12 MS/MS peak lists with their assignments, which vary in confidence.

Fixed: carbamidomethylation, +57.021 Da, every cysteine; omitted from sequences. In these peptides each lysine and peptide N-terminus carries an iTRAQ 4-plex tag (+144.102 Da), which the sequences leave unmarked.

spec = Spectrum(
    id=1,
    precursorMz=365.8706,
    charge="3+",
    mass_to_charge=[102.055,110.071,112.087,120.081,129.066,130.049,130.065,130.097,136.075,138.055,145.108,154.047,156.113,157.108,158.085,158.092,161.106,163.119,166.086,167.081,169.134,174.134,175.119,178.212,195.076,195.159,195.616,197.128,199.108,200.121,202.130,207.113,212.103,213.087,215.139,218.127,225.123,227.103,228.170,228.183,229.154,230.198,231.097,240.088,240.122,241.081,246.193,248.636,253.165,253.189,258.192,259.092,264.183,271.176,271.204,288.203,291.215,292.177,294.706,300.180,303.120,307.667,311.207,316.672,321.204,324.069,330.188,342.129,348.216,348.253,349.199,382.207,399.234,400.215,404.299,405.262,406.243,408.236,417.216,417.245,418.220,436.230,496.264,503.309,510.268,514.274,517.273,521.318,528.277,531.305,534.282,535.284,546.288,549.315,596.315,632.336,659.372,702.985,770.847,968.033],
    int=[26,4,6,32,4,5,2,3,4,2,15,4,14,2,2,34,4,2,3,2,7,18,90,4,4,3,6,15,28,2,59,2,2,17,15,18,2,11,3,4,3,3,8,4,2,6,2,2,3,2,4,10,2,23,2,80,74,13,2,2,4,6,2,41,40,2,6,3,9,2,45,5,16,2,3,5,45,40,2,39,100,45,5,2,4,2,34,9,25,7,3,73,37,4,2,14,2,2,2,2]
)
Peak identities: {"imm(E)": 102.055, "imm(R-17)": 112.087, "imm(F)": 120.081, "cleaved tag": 145.108, "y1-18": 157.108, "y1-17": 158.092, "a1": 174.134, "y1": 175.119, "y3-18^2": 200.121, "b1": 202.130, "int(EE-28)": 231.097, "int(EE-18)": 241.081, "int(EE)": 259.092, "y2-17": 271.176, "y2": 288.203, "a2": 321.204, "y5^2": 330.188, "b2": 349.199, "y3-18": 399.234, "y3-17": 400.215, "a3": 408.236, "y3": 417.245, "b3-18": 418.220, "b3": 436.230, "a4": 521.318, "y4-18": 528.277, "b4-18": 531.305, "y4": 546.288, "b4": 549.315, "y5": 659.372}
Matches: {"GFSLEELR isolated at M+1": 0.99}
Modifications: only the fixed ones
Calculated monoisotopic mass: 1093.5890 Da

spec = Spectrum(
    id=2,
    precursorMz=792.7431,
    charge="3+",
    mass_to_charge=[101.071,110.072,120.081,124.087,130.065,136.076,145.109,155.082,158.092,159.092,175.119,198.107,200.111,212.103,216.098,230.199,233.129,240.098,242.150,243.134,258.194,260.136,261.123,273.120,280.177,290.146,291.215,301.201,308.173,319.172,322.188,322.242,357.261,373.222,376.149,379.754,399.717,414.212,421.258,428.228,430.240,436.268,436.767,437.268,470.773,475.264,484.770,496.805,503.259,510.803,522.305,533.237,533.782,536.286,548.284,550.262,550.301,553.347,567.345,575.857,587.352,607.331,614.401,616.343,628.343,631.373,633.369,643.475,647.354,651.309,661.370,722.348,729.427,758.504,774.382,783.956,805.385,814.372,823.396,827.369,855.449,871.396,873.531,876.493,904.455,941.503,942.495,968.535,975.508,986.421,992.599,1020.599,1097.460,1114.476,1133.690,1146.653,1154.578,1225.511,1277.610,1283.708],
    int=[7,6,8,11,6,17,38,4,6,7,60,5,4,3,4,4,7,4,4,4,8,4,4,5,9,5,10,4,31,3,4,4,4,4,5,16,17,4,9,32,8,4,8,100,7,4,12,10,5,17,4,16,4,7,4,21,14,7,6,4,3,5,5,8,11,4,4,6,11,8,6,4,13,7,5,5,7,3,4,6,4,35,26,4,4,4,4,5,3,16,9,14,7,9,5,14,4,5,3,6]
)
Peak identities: {"imm(Q)": 101.071, "imm(F)": 120.081, "imm(Y)": 136.076, "cleaved tag": 145.109, "y1-17": 158.092, "y1": 175.119, "a1": 230.199, "int(PY-28)": 233.129, "int(LQ)": 242.150, "b1": 258.194, "int(PY)": 261.123, "y2-17": 273.120, "y2": 290.146, "b3^2": 322.242, "int(PYD)": 376.149, "b4^2": 379.754, "b5^2": 437.268, "int(KDD)": 503.259, "b6^2": 510.803, "y4-17": 533.237, "y4": 550.262, "b7^2": 567.345, "int(IKDD)": 616.343, "b8^2": 631.373, "b3": 643.475, "y5": 651.309, "b4": 758.504, "y6": 814.372, "y7": 871.396, "b5": 873.531, "y8": 986.421, "a6": 992.599, "b6": 1020.599, "y9-17": 1097.460, "y9": 1114.476, "b7": 1133.690, "y10-17": 1225.511}
Matches: {"LIKDDFLQQN[Deamidated]GYTPYDR isolated at M+1": 0.90}
Modifications: deamidation on N10
Calculated monoisotopic mass: 2374.2049 Da

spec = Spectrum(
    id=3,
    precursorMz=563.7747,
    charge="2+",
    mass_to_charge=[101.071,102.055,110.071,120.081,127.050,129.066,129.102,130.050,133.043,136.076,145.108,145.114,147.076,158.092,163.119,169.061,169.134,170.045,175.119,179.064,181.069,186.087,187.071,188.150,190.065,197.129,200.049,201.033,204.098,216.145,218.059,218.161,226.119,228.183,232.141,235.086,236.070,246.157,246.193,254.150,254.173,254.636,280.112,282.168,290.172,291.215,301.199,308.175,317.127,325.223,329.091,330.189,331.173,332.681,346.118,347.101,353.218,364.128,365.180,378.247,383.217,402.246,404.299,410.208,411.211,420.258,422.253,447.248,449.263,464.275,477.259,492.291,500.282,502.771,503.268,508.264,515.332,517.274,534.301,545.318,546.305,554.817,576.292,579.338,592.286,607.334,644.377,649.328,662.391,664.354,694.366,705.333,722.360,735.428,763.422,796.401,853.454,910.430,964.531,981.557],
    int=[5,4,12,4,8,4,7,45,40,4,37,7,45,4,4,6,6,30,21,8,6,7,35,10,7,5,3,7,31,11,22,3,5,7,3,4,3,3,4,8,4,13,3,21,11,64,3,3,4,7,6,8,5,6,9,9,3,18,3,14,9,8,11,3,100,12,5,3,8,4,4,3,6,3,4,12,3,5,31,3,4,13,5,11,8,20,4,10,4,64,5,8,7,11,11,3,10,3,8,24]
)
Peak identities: {"imm(Q)": 101.071, "imm(E)": 102.055, "imm(H)": 110.071, "y1-18": 129.066, "y1-17": 130.050, "imm(C(cam))": 133.043, "cleaved tag": 145.108, "y1": 147.076, "y2-18": 186.087, "y2-17": 187.071, "y2": 204.098, "int(PVG)": 254.150, "a1": 254.173, "b1": 282.168, "int(GVC)": 317.127, "b5^2": 332.681, "y3-18": 346.118, "y3-17": 347.101, "int(PVGV)": 353.218, "y3": 364.128, "a2": 383.217, "b2": 411.211, "b3": 508.264, "a4": 579.338, "b4": 607.334, "b5": 664.354, "a6": 735.428, "b6": 763.422}
Matches: {"HEPVGVCGQ": 0.99}
Modifications: only the fixed ones
Calculated monoisotopic mass: 1125.5359 Da

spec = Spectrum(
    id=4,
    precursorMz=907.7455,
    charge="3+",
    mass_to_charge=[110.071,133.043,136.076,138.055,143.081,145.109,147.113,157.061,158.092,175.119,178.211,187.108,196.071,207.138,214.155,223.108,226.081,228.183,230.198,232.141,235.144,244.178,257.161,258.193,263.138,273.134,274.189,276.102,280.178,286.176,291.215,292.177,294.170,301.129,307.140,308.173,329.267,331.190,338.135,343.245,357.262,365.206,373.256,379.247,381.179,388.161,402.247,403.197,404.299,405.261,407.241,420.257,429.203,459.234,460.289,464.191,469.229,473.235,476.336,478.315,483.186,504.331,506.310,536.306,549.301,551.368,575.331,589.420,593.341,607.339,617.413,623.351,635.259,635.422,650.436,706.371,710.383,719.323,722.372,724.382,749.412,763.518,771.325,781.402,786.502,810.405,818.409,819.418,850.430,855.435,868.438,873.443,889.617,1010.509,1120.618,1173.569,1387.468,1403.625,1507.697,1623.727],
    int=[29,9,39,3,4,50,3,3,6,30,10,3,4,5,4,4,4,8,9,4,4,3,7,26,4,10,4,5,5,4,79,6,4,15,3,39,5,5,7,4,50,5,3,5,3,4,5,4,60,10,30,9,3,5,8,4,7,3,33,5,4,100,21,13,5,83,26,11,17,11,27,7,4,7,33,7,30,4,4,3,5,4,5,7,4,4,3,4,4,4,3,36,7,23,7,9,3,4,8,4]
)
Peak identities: {"imm(H)": 110.071, "imm(C(cam))": 133.043, "imm(Y)": 136.076, "cleaved tag": 145.109, "y1-17": 158.092, "y1": 175.119, "y2-17": 257.161, "y2": 274.189, "int(SMG)": 276.102, "a1": 280.178, "int(VVS)": 286.176, "b1": 308.173, "int(SYS)": 338.135, "y3": 373.256, "a2": 379.247, "int(HYS)": 388.161, "b2": 407.241, "y4": 460.289, "int(YYH)": 464.191, "a3": 478.315, "b3": 506.310, "b4-18": 575.331, "b4": 593.341, "y5": 623.351, "b5-18": 706.371, "y6": 710.383, "b5": 724.382, "b6": 781.402, "b7-18": 850.430, "y7-18": 855.435, "b7": 868.438, "y7": 873.443, "y8": 1010.509, "y9": 1173.569, "y13": 1507.697}
Matches: {"YVVSMGSCAN[Deamidated]GGGYYHYSYSVVR": 0.85, "YVVSMGSCANGGGYYHYSYSVVR isolated at M+1": 0.05}
Modifications: deamidation on N10
Calculated monoisotopic mass: 2720.2121 Da

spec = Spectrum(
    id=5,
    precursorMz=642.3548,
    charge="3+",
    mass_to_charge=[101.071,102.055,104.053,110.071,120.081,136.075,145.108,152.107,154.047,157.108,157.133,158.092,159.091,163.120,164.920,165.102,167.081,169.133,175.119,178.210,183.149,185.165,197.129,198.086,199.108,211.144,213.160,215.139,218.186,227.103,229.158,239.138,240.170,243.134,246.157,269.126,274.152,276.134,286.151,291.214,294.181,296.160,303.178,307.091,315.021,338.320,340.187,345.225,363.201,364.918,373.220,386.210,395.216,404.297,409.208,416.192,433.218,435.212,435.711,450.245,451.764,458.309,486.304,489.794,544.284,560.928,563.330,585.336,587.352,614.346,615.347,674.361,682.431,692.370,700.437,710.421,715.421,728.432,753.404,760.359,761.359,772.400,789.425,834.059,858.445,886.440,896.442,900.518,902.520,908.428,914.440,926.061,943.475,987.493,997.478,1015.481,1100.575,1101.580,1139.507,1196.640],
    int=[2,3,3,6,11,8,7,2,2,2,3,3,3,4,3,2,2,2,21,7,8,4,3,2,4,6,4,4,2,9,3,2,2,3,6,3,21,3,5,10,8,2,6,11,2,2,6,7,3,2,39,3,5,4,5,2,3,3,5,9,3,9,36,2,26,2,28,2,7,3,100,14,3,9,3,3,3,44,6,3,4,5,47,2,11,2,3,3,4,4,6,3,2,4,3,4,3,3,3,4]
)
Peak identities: {"imm(Q)": 101.071, "imm(E)": 102.055, "imm(F)": 120.081, "cleaved tag": 145.108, "y1-18": 157.108, "y1-17": 158.092, "y1": 175.119, "int(LP-28)": 183.149, "int(VI-28)": 185.165, "int(LT-18)": 197.129, "int(PE-28)": 199.108, "int(LP)": 211.144, "int(VI)": 213.160, "int(LT)": 215.139, "int(PE)": 227.103, "int(IE)": 243.134, "a1": 246.157, "b1": 274.152, "int(FQ)": 276.134, "y2-17": 286.151, "y2": 303.178, "int(ELP)": 340.187, "a2": 345.225, "b2": 373.220, "y6-18^2": 386.210, "y6^2": 395.216, "int(PLTN[Ammonia-loss])": 409.208, "y3-17": 433.218, "y7-17^2": 435.212, "y3": 450.245, "a3": 458.309, "b3": 486.304, "y4": 563.330, "a4": 587.352, "b4": 615.347, "y5-18": 674.361, "y5": 692.370, "a5": 700.437, "b5-18": 710.421, "b5": 728.432, "y6-17": 772.400, "y6": 789.425, "y7": 886.440, "y8": 987.493, "y9": 1100.575, "y9+i": 1101.580}
Matches: {"EVIELPLTN[Ammonia-loss]PELFQR": 0.70, "anything else": 0.30}

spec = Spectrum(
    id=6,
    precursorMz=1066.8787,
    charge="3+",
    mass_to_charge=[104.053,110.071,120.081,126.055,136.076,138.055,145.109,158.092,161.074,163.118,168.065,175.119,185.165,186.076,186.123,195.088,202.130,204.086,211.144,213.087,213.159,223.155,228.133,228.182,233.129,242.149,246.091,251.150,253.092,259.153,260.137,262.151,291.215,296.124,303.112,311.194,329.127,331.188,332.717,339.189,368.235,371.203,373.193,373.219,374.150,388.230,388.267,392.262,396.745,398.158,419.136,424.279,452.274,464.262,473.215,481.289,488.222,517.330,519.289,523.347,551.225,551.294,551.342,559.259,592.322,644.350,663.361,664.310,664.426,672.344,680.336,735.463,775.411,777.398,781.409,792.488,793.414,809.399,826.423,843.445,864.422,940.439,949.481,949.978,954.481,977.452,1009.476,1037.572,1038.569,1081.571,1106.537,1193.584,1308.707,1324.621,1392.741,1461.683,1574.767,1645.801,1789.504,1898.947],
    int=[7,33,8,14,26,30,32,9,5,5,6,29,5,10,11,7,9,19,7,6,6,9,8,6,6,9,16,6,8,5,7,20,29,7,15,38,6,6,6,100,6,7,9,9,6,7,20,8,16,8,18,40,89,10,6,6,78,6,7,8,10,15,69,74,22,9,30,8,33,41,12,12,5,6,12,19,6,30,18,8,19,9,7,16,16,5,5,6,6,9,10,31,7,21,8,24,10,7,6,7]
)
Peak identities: {"imm(M)": 104.053, "imm(H)": 110.071, "imm(F)": 120.081, "imm(Y)": 136.076, "cleaved tag": 145.109, "y1-17": 158.092, "y1": 175.119, "b1": 202.130, "int(LAG)": 242.149, "int(GMN)": 303.112, "a2": 311.194, "b5^2": 332.717, "b2": 339.189, "b6^2": 368.235, "y3-17": 371.203, "int(LAGM)": 373.193, "int(AGMN)": 374.150, "y3": 388.230, "b7^2": 396.745, "a3": 424.279, "b3": 452.274, "b9^2": 519.289, "a4": 523.347, "y4": 551.294, "b4": 551.342, "b5": 664.426, "y5": 680.336, "b6": 735.463, "b7": 792.488, "y14^2": 949.481, "y14^2+i": 949.978, "b9": 1037.572, "b9+i": 1038.569, "y7": 1081.571, "y9": 1308.707}
Matches: {"GHIVLAGMNVYPSEFENIKEEYNVR isolated at M+2": 0.55, "GHIVLAGMNVYPSEFEN[Deamidated]IKEEYNVR isolated at M+1": 0.40}

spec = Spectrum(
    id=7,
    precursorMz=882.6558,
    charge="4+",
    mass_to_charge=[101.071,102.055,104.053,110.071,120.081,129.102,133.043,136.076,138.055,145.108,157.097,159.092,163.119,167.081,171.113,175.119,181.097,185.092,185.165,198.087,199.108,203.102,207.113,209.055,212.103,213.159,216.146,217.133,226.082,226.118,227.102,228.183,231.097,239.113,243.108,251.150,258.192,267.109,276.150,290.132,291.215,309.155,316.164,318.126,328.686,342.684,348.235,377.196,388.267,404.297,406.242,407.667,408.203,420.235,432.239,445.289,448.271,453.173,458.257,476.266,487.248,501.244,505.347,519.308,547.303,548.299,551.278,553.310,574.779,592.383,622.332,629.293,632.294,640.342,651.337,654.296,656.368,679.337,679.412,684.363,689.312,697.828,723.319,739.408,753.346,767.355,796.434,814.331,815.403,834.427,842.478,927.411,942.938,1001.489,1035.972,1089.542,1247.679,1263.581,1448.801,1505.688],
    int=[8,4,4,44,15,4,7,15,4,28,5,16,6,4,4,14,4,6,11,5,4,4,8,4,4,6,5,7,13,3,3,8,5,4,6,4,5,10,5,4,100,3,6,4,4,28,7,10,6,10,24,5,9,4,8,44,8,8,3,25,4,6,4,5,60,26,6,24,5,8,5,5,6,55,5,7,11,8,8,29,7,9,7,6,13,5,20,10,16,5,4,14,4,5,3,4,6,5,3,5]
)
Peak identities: {"imm(Q)": 101.071, "imm(E)": 102.055, "imm(M)": 104.053, "imm(H)": 110.071, "imm(F)": 120.081, "int(GV-28)": 129.102, "cleaved tag": 145.108, "int(GV)": 157.097, "imm(W)": 159.092, "int(VA)": 171.113, "int(TT-18)": 185.092, "int(TT)": 203.102, "int(TE)": 231.097, "int(HE-28)": 239.113, "int(NQ)": 243.108, "int(IH)": 251.150, "int(HE)": 267.109, "b1": 276.150, "int(MW-28)": 290.132, "y1": 291.215, "int(MW)": 318.126, "b5^2": 342.684, "b2": 377.196, "y2": 406.242, "b6^2": 408.203, "a3": 448.271, "int(HEAD)": 453.173, "b3-18": 458.257, "b3": 476.266, "b7^2": 501.244, "a4": 519.308, "b4": 547.303, "y3": 553.310, "b8^2": 574.779, "y4-18": 622.332, "b9^2": 632.294, "y4": 640.342, "a5": 656.368, "b5": 684.363, "b10^2": 689.312, "y5": 739.408, "b11^2": 753.346, "y6": 796.434, "b6": 815.403, "b14^2": 942.938, "b7": 1001.489, "b16^2": 1035.972, "b9": 1263.581, "b11": 1505.688}
Matches: {"MTVAHMWFDNQIHEADTTEN[Deamidated]QSGVSFDK": 0.70, "MTVAHMWFDNQIHEADTTENQ[Deamidated]SGVSFDK": 0.10, "MTVAHMWFDNQIHEADTTENQSGVSFDK isolated at M+1": 0.10}

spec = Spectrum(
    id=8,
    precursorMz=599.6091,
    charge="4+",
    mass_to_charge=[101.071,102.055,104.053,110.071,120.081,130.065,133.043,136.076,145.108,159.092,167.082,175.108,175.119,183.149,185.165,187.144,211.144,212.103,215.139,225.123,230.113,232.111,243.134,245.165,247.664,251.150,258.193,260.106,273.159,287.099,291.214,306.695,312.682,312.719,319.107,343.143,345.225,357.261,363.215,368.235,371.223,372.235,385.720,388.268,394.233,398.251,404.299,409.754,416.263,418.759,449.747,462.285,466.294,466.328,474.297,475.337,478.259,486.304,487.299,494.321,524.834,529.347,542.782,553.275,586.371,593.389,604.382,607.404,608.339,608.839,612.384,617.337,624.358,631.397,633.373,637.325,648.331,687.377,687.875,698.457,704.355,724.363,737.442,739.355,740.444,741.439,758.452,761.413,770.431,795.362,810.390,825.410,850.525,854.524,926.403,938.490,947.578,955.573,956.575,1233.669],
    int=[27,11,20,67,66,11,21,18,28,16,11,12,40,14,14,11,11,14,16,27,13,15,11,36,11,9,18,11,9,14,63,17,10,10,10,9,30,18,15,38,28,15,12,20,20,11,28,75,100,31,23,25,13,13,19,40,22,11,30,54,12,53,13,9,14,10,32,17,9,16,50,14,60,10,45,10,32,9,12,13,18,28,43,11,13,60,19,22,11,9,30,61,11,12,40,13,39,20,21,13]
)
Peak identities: {"imm(Q)": 101.071, "imm(H)": 110.071, "cleaved tag": 145.108, "y1": 175.119, "b3^2": 247.664, "b1": 258.193, "int(N[Deamidated]GN)": 287.099, "y5^2": 312.682, "b2": 357.261, "b5^2": 368.235, "y3-18": 398.251, "b6-18^2": 409.754, "y3": 416.263, "b6^2": 418.759, "b7-18^2": 466.294, "a3": 466.328, "y8^2": 474.297, "y4": 487.299, "b3": 494.321, "b8^2": 524.834, "b4": 607.404, "y11^2": 617.337, "y5": 624.358, "y6": 737.442, "y7": 850.525, "y8": 947.578, "y11": 1233.669}
Matches: {"LVHLQTLVLN[Deamidated]GNPLLHAQLR isolated at M+1": 0.60, "LVHLQTLVLNGN[Deamidated]PLLHAQLR isolated at M+1": 0.30}

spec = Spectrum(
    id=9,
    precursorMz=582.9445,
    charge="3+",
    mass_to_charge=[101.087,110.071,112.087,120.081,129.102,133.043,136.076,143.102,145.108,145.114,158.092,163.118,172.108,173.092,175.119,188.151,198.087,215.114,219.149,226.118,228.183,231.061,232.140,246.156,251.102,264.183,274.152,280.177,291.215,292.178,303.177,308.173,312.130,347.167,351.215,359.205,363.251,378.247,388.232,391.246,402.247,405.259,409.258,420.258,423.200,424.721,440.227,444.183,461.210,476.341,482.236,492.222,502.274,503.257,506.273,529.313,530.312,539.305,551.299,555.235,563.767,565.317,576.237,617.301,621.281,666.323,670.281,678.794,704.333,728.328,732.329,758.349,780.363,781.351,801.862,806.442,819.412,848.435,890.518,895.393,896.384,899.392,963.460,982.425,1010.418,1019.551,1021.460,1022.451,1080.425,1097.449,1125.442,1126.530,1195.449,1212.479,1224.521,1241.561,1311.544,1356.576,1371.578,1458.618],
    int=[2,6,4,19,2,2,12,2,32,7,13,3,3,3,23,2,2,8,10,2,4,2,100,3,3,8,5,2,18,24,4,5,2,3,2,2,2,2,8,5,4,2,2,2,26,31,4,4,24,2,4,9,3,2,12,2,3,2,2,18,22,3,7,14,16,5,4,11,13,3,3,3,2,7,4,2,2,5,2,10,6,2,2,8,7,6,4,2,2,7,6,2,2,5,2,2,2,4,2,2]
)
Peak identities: {"imm(R-17)": 112.087, "imm(F)": 120.081, "imm(Y)": 136.076, "cleaved tag": 145.108, "y1-17": 158.092, "y1": 175.119, "y2-17": 215.114, "int(N[Deamidated]D)": 231.061, "y2": 232.140, "a1": 264.183, "b1": 292.178, "y3": 347.167, "a2": 363.251, "int(DK)": 388.232, "b2": 391.246, "y6^2": 424.721, "y4-17": 444.183, "y4": 461.210, "y7^2": 482.236, "int(KDN)": 502.274, "int(DKD)": 503.257, "b3": 506.273, "int(YDK)": 551.299, "y8^2": 563.767, "y5": 576.237, "int(DKDN)": 617.301, "y9^2": 621.281, "int(DYDK)": 666.323, "y10-17^2": 670.281, "y10^2": 678.794, "y11^2": 728.328, "b10^2": 758.349, "y6": 848.435, "b6": 899.392, "y7": 963.460, "y8": 1126.530, "y9-17": 1224.521, "y9": 1241.561, "y10": 1356.576}
Matches: {"FVN[Deamidated]DYDKDNDGR": 0.99}
Modifications: deamidation on N3
Calculated monoisotopic mass: 1745.8100 Da

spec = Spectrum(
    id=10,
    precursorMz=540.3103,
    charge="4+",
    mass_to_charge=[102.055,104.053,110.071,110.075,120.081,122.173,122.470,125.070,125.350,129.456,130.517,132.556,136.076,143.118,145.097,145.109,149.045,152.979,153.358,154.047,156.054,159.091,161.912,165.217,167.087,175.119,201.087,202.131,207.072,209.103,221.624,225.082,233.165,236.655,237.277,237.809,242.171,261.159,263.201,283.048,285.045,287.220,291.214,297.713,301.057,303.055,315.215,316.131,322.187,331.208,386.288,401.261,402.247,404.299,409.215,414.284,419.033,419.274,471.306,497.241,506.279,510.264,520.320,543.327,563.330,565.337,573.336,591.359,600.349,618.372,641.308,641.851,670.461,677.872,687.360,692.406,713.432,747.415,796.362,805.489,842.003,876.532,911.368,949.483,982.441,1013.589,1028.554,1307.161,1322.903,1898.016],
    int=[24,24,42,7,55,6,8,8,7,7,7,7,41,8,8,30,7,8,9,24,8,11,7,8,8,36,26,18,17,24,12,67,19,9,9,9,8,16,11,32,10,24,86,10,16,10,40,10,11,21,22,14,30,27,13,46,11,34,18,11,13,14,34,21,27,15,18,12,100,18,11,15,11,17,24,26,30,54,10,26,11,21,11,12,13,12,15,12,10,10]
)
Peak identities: {"imm(E)": 102.055, "imm(M)": 104.053, "imm(H)": 110.071, "cleaved tag": 145.109, "b1": 202.131, "a2": 287.220, "y1": 291.214, "b2": 315.215, "int(HAI)": 322.187, "a3": 386.288, "y2-18": 401.261, "y2-17": 402.247, "b3": 414.284, "y2": 419.274, "y3": 520.320, "b4": 543.327, "y4": 591.359, "b5": 600.349, "b11^2": 641.851, "y5": 692.406, "b6": 713.432, "y6": 805.489, "y7": 876.532, "y8": 1013.589, "b9-18": 1028.554}
Matches: {"GIVEGLMTTVHAITATQK": 0.99}
Modifications: only the fixed ones
Calculated monoisotopic mass: 2157.2071 Da

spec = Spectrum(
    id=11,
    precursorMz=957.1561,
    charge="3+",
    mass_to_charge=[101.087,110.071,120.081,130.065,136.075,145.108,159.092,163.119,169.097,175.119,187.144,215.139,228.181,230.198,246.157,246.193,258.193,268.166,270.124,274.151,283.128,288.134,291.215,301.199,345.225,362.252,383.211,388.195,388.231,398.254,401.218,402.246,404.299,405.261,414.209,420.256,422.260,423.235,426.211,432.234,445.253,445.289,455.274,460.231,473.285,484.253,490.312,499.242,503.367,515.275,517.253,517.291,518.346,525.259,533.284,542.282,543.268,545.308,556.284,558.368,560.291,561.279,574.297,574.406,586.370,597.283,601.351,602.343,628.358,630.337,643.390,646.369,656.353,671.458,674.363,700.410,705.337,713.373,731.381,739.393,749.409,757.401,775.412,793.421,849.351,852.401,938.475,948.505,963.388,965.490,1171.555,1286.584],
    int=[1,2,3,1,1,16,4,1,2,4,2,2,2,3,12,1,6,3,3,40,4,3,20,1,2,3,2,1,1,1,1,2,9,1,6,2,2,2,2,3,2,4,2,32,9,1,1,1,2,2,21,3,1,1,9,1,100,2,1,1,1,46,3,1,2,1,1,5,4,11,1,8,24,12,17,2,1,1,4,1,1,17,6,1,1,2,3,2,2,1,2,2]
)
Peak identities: {"imm(F)": 120.081, "cleaved tag": 145.108, "imm(W)": 159.092, "a1": 230.198, "b1": 258.193, "y1": 291.215, "b2": 345.225, "y2": 404.299, "a3": 445.289, "b3-18": 455.274, "b3": 473.285, "y3": 503.367, "y4": 574.406, "b4": 586.370, "b5": 643.390, "y5": 671.458, "b6": 700.410}
Matches: {"LSQLGGFSWDNCDEGKDPAVIK isolated at M+1": 0.85, "anything else": 0.15}
Modifications: only the fixed ones
Calculated monoisotopic mass: 2867.4489 Da

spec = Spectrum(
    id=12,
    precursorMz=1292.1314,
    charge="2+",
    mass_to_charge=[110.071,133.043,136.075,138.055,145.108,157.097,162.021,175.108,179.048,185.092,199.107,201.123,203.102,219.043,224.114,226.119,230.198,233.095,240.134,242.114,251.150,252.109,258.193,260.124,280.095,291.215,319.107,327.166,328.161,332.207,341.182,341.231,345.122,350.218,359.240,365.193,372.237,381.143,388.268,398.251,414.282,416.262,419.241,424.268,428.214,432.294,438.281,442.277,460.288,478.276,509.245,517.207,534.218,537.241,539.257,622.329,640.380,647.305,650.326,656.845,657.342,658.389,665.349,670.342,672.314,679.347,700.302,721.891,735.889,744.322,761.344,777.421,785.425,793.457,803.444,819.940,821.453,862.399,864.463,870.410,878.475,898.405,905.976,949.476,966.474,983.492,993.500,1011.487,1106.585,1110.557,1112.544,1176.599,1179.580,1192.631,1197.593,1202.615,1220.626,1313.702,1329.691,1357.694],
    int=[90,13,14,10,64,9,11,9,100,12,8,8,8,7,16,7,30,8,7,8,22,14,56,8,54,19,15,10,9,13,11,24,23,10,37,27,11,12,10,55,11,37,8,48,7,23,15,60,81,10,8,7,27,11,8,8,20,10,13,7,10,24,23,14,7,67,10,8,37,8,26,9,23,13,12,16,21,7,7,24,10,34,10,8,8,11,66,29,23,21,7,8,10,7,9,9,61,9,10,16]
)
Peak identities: {"imm(H)": 110.071, "imm(C(cam))": 133.043, "imm(Y)": 136.075, "cleaved tag": 145.108, "int(GV)": 157.097, "int(TT-28)": 175.108, "y1": 179.048, "int(TT-18)": 185.092, "int(TP)": 199.107, "int(VT)": 201.123, "int(TT)": 203.102, "int(NH-28)": 224.114, "a1": 230.198, "int(TM)": 233.095, "int(SAT-18)": 242.114, "int(HL)": 251.150, "int(NH)": 252.109, "b1": 258.193, "int(SAT)": 260.124, "y2": 280.095, "b2-18": 341.231, "int(HLV)": 350.218, "b2": 359.240, "int(LNH)": 365.193, "y3": 381.143, "a3": 432.294, "b3-18": 442.277, "b3": 460.288, "int(LNHL)": 478.276, "int(PTYGD)": 534.218, "b5-18": 640.380, "int(PTYGDL)": 647.305, "b5": 658.389, "b11-18^2": 670.342, "b11^2": 679.347, "b12^2": 735.889, "b13^2": 785.425, "a6": 793.457, "b6-18": 803.444, "b14-18^2": 819.940, "b6": 821.453, "b15^2": 864.463, "b7": 878.475, "b16-18^2": 905.976, "b8": 993.500, "b9": 1106.585, "a10": 1192.631, "b10-18": 1202.615, "b10": 1220.626, "a11": 1329.691, "b11": 1357.694}
Matches: {"LTTPTYGDLNHLVSATMSGVTTC": 0.99}
Modifications: only the fixed ones
Calculated monoisotopic mass: 2582.2478 Da

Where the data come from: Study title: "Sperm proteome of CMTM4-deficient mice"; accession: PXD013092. The material is from Mus musculus. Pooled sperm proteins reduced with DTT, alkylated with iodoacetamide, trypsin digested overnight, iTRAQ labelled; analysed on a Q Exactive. Sample conditions: material: sperm; itraq mix: Cmtm4 knockout and wild type. Protein digestion was performed with trypsin. Measured on Q Exactive.